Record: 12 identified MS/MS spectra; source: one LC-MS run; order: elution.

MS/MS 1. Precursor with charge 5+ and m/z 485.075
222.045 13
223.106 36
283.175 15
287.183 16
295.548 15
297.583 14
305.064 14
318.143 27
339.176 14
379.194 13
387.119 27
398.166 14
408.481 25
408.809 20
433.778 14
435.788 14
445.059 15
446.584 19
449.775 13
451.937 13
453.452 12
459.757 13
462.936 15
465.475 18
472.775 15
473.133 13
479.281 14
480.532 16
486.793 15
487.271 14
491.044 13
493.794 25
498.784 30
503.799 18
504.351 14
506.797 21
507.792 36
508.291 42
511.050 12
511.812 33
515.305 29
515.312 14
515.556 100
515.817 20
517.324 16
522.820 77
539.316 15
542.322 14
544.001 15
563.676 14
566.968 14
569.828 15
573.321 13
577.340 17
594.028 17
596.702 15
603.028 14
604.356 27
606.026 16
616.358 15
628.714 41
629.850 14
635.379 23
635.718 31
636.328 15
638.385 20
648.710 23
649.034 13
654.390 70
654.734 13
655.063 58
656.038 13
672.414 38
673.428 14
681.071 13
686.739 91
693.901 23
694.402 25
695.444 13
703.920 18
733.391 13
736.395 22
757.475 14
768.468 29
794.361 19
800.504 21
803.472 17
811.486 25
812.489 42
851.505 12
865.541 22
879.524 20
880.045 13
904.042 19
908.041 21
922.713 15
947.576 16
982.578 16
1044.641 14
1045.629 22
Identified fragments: 672.414 = y6, 800.504 = y7 +K, 947.576 = y8 +F, 1044.641 = y9 +P, 522.820 = y9^2, 604.356 = y10^2 +Y, 703.920 = y12^2 +AK, 811.486 = y14^2 +SK, 904.042 = y16^2 +GK, 603.028 = y16^3, 635.379 = y17^3 +P, 654.390 = y18^3 +G, 686.739 = y19^3 +P, 445.059 = y20^5 +Y, 339.176 = b10^3, 283.175 = int. PGK, 318.143 = int. YPG, 635.718 = y17^3 iso1
Call: (ac)-ASYPGPGKSKAKYPFKKRAGLQ [very strong, 99%]
Elemental formula: C112H177N31O29 | Explained intensity: 25% | Backbone bonds with an ion: 12 of 21

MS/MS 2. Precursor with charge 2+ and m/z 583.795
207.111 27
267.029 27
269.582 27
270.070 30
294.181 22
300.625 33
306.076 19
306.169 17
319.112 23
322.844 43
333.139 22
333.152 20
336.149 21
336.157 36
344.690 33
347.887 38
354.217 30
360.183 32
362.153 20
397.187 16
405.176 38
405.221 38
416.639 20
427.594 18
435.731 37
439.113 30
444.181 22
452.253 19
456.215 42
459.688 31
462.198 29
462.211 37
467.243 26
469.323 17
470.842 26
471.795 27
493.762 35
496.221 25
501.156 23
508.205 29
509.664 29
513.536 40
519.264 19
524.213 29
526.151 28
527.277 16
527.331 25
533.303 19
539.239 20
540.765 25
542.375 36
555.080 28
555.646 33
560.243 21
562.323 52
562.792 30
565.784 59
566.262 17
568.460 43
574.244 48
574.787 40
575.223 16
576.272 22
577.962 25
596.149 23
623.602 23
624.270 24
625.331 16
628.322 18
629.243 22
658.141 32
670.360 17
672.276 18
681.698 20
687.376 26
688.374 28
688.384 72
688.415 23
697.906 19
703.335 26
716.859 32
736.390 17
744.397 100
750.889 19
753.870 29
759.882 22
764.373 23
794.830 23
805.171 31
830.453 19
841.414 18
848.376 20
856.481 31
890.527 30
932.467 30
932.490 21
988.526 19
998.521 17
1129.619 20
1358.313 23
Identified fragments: 306.169 = y3 +ISS, 533.303 = y5 +AR, 687.376 = y7 +PG, 744.397 = y8 +G, 932.490 = y10 +TS, 336.157 = b3 +SFT, 670.360 = y7-NH3, 405.176 = b4-H2O, 462.198 = b5-H2O, 207.111 = a2, 574.787 = precursor-H2O^2
Call: SFTSGPGARISS [strong, 90%]
Elemental formula: C49H79N15O18 | Explained intensity: 13% | Backbone bonds with an ion: 6 of 11

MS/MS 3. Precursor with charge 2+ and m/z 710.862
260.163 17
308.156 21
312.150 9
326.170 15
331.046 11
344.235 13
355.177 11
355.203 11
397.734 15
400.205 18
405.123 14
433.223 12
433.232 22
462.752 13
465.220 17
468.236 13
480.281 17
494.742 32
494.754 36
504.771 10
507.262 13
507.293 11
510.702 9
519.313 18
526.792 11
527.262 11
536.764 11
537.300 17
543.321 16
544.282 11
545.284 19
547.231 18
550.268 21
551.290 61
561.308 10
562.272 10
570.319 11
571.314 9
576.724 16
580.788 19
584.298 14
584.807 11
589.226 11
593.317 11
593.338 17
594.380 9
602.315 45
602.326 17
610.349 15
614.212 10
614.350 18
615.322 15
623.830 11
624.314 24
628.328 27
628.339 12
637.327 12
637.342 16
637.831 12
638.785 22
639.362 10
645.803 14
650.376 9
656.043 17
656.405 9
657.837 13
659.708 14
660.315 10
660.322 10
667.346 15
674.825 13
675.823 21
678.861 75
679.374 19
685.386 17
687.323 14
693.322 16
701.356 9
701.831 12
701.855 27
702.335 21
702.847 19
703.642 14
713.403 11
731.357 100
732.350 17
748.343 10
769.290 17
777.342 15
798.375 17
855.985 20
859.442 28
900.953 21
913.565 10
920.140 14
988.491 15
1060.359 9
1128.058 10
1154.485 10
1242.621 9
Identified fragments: 433.232 = y4, 562.272 = y5 +E, 547.231 = b4, 660.315 = b5 +L, 731.357 = b6 +A, 859.442 = b7 +K, 988.491 = b8 +E, 494.742 = b8^2, 551.290 = b9^2 +L, 637.327 = b11^2 +TA, 628.328 = b11-H2O^2, 678.861 = precursor-CH4SO^2, 701.855 = precursor-H2O^2, 702.335 = precursor-NH3^2, 637.831 = b11^2 iso1
Call: RM(ox)DQLAKELTAE [very strong, 99%]
Elemental formula: C58H101N17O22S | Explained intensity: 27% | Backbone bonds with an ion: 7 of 11

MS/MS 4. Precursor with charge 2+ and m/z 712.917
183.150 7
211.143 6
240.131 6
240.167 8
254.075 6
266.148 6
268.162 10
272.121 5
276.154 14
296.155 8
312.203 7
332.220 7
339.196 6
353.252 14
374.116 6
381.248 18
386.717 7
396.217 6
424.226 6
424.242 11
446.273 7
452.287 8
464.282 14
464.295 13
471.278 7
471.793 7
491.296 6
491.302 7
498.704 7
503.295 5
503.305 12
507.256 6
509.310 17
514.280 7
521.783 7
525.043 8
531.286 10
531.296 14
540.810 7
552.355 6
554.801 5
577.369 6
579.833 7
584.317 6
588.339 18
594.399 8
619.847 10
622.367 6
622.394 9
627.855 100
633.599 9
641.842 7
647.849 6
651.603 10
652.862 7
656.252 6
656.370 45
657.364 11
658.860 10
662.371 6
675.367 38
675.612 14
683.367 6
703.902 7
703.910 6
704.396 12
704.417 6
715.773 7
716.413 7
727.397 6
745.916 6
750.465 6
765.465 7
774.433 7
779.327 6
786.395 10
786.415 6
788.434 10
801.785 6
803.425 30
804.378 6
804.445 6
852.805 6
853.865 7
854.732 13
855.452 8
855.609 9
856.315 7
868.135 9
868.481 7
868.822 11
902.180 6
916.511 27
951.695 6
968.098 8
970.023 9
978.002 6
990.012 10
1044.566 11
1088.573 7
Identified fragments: 276.154 = y2 +EK, 588.339 = y5 +PSK, 675.367 = y6 +S, 803.425 = y7 +Q, 916.511 = y8 +L, 1044.566 = y9 +Q, 627.855 = y11^2 +PI, 656.370 = y12^2 +G, 268.162 = b3 +LGP, 381.248 = b4 +I, 509.310 = b5 +Q, 622.394 = b6 +L, 750.465 = b7 +Q, 657.364 = y6-H2O, 786.395 = y7-NH3, 514.280 = y9-NH3^2, 647.849 = y12-NH3^2, 491.296 = b5-H2O, 240.167 = a3, 353.252 = a4, 594.399 = a6, 703.902 = precursor-H2O^2, 704.396 = precursor-NH3^2, 183.150 = int. PI-CO, 211.143 = int. PI, 452.287 = int. PIQL
Call: LGPIQLQSPSKEK [strong, 90%]
Elemental formula: C63H109N17O20 | Explained intensity: 45% | Backbone bonds with an ion: 9 of 12

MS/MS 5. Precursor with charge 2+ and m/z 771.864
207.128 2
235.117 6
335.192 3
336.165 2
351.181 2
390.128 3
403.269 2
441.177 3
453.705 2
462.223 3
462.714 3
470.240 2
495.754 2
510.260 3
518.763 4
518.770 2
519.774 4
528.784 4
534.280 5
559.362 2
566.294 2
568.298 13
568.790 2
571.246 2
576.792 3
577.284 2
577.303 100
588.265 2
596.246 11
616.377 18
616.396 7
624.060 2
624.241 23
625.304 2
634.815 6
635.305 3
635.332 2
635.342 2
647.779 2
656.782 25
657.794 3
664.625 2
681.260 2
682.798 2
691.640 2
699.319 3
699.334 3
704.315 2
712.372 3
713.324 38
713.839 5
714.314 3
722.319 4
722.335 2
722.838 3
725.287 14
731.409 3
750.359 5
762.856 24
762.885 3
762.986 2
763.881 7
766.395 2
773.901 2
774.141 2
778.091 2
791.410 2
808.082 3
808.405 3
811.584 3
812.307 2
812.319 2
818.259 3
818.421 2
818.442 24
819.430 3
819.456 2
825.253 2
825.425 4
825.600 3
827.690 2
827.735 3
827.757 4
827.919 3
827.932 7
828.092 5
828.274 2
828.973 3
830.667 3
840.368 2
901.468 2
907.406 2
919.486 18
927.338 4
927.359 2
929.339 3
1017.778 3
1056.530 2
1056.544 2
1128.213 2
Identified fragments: 559.362 = y5, 616.377 = y6 +G, 731.409 = y7 +D, 818.442 = y8 +S, 919.486 = y9 +T, 1056.544 = y10 +H, 528.784 = y10^2, 577.303 = y11^2 +P, 634.815 = y12^2 +D, 390.128 = b3 +(pyro)-QYD, 624.241 = b5 +PH, 725.287 = b6 +T, 812.319 = b7 +S, 927.338 = b8 +D, 656.782 = b12^2, 713.324 = b13^2 +I, 901.468 = y9-H2O, 519.774 = y10-H2O^2, 568.298 = y11-H2O^2, 568.790 = y11-NH3^2, 647.779 = b12-H2O^2, 704.315 = b13-H2O^2, 596.246 = a5, 762.856 = precursor-H2O^2, 336.165 = int. PHT
Call: (pyro)-QYDPHTSDGRTAIV [very strong, 99%]
Elemental formula: C66H99N19O24 | Explained intensity: 62% | Backbone bonds with an ion: 10 of 13

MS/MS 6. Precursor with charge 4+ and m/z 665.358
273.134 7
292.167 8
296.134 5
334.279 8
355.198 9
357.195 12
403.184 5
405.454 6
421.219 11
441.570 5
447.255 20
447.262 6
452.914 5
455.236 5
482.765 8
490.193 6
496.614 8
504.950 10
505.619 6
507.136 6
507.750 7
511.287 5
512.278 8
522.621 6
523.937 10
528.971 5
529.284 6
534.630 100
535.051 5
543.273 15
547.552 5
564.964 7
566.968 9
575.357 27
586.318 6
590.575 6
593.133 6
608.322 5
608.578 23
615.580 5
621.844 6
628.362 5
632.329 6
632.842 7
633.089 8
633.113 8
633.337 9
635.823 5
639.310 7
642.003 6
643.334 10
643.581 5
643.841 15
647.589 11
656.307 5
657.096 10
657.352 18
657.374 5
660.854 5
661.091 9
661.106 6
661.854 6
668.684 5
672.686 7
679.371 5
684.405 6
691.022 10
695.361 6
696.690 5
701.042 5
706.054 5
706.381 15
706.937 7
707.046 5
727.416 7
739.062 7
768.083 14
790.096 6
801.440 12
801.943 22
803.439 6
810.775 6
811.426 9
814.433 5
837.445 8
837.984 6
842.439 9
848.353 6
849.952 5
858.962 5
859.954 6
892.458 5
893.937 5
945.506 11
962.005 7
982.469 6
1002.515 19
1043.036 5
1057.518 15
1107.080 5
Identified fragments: 447.255 = y5, 575.357 = y6 +K, 801.440 = y15^2, 534.630 = y15^3, 858.962 = y16^2 +D, 706.054 = y20^3, 768.083 = y21^3 +W, 810.775 = y22^3 +K, 357.195 = b3 +MPK, 543.273 = b4 +W, 421.219 = b7^2 +INA, 1057.518 = b9 +TD, 523.937 = b14^3, 892.458 = b16^2 +LT, 695.361 = b18^3 +HY, 814.433 = b22^3, 849.952 = y16-H2O^2, 660.854 = precursor-H2O^4, 661.091 = precursor-NH3^4, 661.106 = precursor-H2O^4 iso1, 801.943 = y15^2 iso1
Call: MPKWINATDPSARTLTHYKSAAKA [strong, 90%]
Elemental formula: C118H188N34O34S | Explained intensity: 35% | Backbone bonds with an ion: 11 of 23

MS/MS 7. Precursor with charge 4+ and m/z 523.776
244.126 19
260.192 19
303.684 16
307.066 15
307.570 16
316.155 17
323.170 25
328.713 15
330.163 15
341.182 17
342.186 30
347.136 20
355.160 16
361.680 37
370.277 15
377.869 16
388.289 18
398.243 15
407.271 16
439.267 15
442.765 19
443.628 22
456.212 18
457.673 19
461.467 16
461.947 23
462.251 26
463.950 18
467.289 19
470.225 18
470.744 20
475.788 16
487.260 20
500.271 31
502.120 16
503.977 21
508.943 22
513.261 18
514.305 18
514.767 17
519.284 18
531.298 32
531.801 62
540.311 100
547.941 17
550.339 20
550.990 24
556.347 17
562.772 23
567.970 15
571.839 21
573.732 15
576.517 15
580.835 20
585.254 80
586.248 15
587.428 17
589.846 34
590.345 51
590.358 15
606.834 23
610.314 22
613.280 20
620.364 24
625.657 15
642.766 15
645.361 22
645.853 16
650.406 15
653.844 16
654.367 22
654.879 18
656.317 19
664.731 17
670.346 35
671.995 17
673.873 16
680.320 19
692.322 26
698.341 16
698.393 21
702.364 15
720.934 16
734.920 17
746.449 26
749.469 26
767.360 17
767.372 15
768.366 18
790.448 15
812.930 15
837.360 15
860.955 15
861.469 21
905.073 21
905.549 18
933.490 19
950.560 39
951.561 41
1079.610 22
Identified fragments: 260.192 = y2 +LK, 388.289 = y3 +K, 587.428 = y5 +KA, 950.560 = y8 +TFD, 475.788 = y8^2, 1079.610 = y9 +E, 540.311 = y9^2, 589.846 = y10^2 +V, 654.367 = y11^2 +E, 470.225 = b4, 585.254 = b5 +D, 698.341 = b6 +L, 531.298 = y9-H2O^2, 531.801 = y9-NH3^2, 580.835 = y10-H2O^2, 645.361 = y11-H2O^2, 645.853 = y11-NH3^2, 355.160 = b3-H2O, 680.320 = b6-H2O, 767.360 = b7-H2O, 613.280 = b11-H2O^2, 670.346 = a6, 341.182 = int. DKP, 456.212 = int. DKPD, 951.561 = y8 iso1
Call: (ac)-SDKPDLSEVETFDKAKLK [very strong, 99%]
Elemental formula: C92H150N22O33 | Explained intensity: 34% | Backbone bonds with an ion: 10 of 17

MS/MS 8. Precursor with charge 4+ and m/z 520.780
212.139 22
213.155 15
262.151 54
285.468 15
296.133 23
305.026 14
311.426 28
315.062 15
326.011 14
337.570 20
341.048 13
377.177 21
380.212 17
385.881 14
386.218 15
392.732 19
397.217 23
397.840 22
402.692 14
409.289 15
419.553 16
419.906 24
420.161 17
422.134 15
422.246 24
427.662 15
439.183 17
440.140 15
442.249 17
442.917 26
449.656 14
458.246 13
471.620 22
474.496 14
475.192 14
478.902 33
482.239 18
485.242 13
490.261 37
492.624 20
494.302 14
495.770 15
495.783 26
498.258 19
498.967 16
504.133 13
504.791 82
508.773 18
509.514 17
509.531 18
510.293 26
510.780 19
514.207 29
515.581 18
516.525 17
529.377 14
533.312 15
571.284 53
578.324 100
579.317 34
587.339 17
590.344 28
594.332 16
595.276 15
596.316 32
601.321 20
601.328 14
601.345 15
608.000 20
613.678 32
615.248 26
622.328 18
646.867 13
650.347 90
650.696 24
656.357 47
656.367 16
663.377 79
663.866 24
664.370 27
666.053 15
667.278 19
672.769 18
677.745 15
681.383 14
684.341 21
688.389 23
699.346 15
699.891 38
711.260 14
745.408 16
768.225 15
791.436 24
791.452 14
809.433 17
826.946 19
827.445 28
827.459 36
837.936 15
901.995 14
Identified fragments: 681.383 = y5, 809.433 = y6 +Q, 504.791 = y8^2 +AK, 578.324 = y9^2 +F, 385.881 = y9^3, 663.377 = y11^2 +GL, 791.436 = y15^2, 826.946 = y16^2 +A, 594.332 = y17^3 +K, 656.357 = y19^3 +EG, 684.341 = b8, 596.316 = b18^3, 533.312 = y4-NH3, 595.276 = b7-H2O, 516.525 = precursor-NH3^4, 386.218 = y9^3 iso1, 827.445 = y16^2 iso1
Call: (ac)-AEGKAGGAAGLFAKQMQKKF [very strong, 99%]
Elemental formula: C93H150N26O26S | Explained intensity: 24% | Backbone bonds with an ion: 11 of 19

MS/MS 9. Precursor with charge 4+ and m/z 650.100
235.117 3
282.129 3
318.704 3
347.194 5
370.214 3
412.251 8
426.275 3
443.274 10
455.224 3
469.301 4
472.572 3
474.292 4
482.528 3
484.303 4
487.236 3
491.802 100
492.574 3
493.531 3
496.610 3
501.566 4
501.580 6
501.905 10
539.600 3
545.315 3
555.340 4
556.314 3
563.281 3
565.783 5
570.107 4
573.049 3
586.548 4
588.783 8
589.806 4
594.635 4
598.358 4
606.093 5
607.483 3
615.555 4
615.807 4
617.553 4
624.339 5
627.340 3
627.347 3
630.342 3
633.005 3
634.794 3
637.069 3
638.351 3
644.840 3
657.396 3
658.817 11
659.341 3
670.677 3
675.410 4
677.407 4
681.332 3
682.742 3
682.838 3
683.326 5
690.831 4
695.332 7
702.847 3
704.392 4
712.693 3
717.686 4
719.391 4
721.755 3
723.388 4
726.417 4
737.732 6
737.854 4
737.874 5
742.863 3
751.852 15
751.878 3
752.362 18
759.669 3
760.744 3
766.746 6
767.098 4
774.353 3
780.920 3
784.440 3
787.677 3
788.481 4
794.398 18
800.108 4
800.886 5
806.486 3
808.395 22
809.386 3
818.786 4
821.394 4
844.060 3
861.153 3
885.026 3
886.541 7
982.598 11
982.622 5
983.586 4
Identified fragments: 675.410 = y6, 788.481 = y7 +L, 443.274 = y8^2 +P, 982.598 = y9 +P, 491.802 = y9^2, 737.732 = y20^3, 766.746 = y21^3 +S, 634.794 = b12^2, 683.326 = b13^2 +P, 751.852 = b14^2 +H, 501.566 = b14^3, 808.395 = b15^2 +L, 670.677 = b19^3, 657.396 = y6-H2O
Call: (ac)-ASVSTHGNQEKSPHLPPLSKQSLL [strong, 90%]
Elemental formula: C113H185N33O37 | Explained intensity: 35% | Backbone bonds with an ion: 10 of 23

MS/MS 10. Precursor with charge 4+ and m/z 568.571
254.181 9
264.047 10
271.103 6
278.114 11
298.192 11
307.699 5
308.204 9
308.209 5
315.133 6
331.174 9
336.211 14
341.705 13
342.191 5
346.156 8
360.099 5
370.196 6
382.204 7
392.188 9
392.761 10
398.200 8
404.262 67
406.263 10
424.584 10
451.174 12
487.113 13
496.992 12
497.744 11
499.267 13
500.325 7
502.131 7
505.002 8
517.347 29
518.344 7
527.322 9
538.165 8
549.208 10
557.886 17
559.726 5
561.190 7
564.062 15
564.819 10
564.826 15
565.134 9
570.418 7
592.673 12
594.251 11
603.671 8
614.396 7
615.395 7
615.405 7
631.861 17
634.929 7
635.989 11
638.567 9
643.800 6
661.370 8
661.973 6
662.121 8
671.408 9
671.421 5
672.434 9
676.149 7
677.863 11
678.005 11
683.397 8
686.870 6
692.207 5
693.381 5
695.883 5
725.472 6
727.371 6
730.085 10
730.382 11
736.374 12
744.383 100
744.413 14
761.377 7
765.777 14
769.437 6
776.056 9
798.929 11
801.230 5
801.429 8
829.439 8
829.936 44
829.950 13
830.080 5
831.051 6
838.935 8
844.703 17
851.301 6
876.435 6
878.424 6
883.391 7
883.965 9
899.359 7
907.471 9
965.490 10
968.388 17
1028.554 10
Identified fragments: 404.262 = y3 +TKR, 517.347 = y4 +I, 614.396 = y5 +P, 307.699 = y5^2, 671.421 = y6 +G, 336.211 = y6^2, 392.761 = y7^2 +L, 331.174 = b3 +SSR, 499.267 = b5 +PA, 727.371 = b7 +ID, 686.870 = b12^2, 744.383 = b13^2 +D, 829.439 = b15^2 +LG, 500.325 = y4-NH3, 677.863 = b12-H2O^2, 564.062 = precursor-H2O^4
Call: SSRPAIDYNRVLDLGPITKR [strong, 90%]
Elemental formula: C99H167N31O30 | Explained intensity: 28% | Backbone bonds with an ion: 9 of 19

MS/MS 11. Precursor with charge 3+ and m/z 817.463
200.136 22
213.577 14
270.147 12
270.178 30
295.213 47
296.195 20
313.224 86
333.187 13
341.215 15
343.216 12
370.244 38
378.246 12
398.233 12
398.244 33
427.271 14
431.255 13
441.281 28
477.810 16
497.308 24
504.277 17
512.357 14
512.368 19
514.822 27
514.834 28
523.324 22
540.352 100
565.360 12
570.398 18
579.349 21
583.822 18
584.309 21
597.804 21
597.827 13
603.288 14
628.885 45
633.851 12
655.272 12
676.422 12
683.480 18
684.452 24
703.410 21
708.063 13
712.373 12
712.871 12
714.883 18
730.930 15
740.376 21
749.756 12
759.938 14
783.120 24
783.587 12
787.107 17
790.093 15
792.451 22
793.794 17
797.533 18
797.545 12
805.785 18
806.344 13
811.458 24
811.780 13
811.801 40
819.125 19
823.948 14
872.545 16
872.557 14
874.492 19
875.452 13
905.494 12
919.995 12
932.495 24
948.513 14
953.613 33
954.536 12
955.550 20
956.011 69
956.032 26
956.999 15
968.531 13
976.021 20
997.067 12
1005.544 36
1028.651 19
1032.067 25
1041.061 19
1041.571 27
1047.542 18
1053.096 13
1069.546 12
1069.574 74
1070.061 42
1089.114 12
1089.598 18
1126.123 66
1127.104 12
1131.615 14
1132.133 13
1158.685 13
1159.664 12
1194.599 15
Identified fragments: 872.557 = y8, 1028.651 = y10 +GV, 514.822 = y10^2, 579.349 = y11^2 +E, 628.885 = y12^2 +V, 730.930 = y14^2 +GF, 823.948 = y16^2 +EG, 874.492 = y17^2 +T, 956.011 = y18^2 +Y, 1005.544 = y19^2 +V, 1041.061 = y20^2 +A, 1069.574 = y21^2 +G, 1126.123 = y22^2 +L, 200.136 = b2 +AK, 313.224 = b3 +L, 370.244 = b4 +G, 441.281 = b5 +A, 540.352 = b6 +V, 703.410 = b7 +Y, 1047.542 = b11, 1194.599 = b12 +F, 597.804 = b12^2, 740.376 = b15^2 +VEG, 1131.615 = b22^2, 953.613 = y9-H2O, 477.810 = y9-NH3^2, 1032.067 = y20-H2O^2, 295.213 = b3-H2O, 296.195 = b3-NH3, 523.324 = b6-NH3, 512.357 = a6, 811.458 = precursor-H2O^3, 811.780 = precursor-NH3^3, 341.215 = int. LGAV, 1041.571 = y20^2 iso1
Call: AKLGAVYTEGGFVEGVNKKLSLLG [very strong, 99%]
Elemental formula: C112H184N28O33 | Explained intensity: 50% | Backbone bonds with an ion: 15 of 23

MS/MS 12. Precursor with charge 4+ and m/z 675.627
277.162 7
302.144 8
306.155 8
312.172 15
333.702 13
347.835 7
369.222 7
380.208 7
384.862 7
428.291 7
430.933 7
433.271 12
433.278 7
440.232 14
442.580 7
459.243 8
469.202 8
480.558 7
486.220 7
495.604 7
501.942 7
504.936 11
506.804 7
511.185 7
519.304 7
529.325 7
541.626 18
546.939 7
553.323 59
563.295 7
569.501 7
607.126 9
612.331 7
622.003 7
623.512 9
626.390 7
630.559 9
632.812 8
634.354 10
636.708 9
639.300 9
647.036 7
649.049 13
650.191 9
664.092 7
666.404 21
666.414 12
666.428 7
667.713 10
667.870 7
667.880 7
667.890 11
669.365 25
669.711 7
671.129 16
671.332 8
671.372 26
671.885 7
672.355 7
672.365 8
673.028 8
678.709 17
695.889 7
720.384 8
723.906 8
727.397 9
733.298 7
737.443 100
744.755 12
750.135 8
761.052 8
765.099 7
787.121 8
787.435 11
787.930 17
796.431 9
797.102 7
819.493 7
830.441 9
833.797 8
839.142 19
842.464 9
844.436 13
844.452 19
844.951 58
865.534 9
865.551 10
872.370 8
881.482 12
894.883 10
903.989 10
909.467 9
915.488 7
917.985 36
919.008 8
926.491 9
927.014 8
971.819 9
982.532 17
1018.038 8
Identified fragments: 312.172 = y2 +HR, 440.232 = y3 +Q, 553.323 = y4 +L, 277.162 = y4^2, 666.404 = y5 +L, 333.702 = y5^2, 737.443 = y6 +A, 369.222 = y6^2, 865.534 = y7 +K, 433.271 = y7^2, 506.804 = y8^2 +F, 927.014 = y15^2, 787.435 = b14^2, 844.452 = b15^2 +N, 563.295 = b15^3, 917.985 = b16^2 +F, 612.331 = b16^3, 678.709 = b18^3 +KA, 842.464 = b22^3, 909.467 = b16-NH3^2, 671.129 = precursor-H2O^4, 671.372 = precursor-NH3^4, 787.930 = b14^2 iso1
Call: NAFGRLSTSIRELQNFKALLQHR [strong, 90%]
Elemental formula: C119H195N39O33 | Explained intensity: 38% | Backbone bonds with an ion: 10 of 22

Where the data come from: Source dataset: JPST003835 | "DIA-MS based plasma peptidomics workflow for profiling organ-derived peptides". The sample derives from Mus musculus. Conditions of this sample: material: pancreas; extract: endogenous peptide extract. These peptides were analyzed without prior protease digestion. Measured on timsTOF HT.